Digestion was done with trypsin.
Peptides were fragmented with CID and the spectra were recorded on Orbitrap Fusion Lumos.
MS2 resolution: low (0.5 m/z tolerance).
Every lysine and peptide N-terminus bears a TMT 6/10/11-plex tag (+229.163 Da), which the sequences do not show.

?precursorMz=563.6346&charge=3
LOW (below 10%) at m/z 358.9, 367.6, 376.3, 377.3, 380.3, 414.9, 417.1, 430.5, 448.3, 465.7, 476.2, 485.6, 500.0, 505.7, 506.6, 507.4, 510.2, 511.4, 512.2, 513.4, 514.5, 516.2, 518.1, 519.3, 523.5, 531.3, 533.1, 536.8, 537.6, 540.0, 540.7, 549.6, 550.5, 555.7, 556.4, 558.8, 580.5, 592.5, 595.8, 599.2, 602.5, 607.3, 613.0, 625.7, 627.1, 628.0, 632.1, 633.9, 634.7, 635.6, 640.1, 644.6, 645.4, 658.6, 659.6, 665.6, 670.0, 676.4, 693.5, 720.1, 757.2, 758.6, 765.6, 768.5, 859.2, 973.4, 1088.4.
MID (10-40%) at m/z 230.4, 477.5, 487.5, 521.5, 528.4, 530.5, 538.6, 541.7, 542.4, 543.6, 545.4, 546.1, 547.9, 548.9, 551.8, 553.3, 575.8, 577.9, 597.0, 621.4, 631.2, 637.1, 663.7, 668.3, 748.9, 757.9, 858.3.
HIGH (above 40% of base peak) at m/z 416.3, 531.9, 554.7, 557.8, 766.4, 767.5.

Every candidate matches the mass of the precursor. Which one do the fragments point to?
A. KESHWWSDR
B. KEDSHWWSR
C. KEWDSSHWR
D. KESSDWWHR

Answer: B

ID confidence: probable, 90%
Annotated peaks: {"416.3": "b3^2", "557.8": "p-H2O^3", "528.4": "b5^2", "858.3": "y6", "551.8": "y8^2", "621.4": "b6^2", "748.9": "b8-H2O^2", "487.5": "y7^2", "757.9": "b8^2", "859.2": "y6+i", "448.3": "y3", "358.9": "b2^2", "973.4": "y7"}